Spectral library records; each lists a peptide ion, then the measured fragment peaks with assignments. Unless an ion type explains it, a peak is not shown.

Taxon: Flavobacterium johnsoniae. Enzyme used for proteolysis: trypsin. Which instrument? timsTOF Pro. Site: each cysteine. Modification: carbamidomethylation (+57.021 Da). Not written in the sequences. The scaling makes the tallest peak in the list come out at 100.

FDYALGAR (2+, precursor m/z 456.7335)
279.10	8	int. DY
416.26	38	y4
487.30	48	y5
633.34	6	y6-NH3
650.36	100	y6
765.39	85	y7
ID confidence: 0.99